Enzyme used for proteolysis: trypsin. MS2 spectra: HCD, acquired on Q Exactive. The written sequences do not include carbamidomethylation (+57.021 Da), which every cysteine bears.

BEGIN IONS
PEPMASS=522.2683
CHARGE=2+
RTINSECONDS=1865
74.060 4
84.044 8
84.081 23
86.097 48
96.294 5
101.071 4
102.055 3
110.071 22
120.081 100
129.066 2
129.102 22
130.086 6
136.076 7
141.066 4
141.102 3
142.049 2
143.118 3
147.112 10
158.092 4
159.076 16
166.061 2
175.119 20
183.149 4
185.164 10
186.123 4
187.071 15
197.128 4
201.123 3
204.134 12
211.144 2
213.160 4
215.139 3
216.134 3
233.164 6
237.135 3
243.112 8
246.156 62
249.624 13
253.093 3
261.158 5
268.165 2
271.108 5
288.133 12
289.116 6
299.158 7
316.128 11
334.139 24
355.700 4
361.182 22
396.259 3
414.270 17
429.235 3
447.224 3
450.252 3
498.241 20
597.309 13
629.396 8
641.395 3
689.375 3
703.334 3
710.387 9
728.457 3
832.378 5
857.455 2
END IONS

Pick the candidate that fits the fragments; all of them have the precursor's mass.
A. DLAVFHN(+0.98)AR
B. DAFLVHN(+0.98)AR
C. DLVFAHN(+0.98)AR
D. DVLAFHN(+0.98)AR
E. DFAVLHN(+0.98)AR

Selected: B, DAFLVHN(+0.98)AR. Matched ions (b and y): 5 for A, 14 for B, 5 for C, 5 for D and 8 for E.

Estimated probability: 0.99
Explained peaks:
  120.081 imm(F)
  246.156 y2
  86.097 imm(L/I)
  334.139 b3
  361.182 y3
  110.071 imm(H)
  175.119 y1
  498.241 y4
  159.076 a2
  187.071 b2
  597.309 y5
  249.624 y4^2
  316.128 b3-H2O
  185.164 int(LV-CO)
  710.387 y6
  299.158 y5^2
  233.164 int(FL-CO)
  261.158 int(FL)
  355.700 y6^2
  213.160 int(LV)
  158.092 y1-NH3
  237.135 int(VH)
  429.235 y7^2
  447.224 b4
  253.093 int(HN(+0.98))
  857.455 y7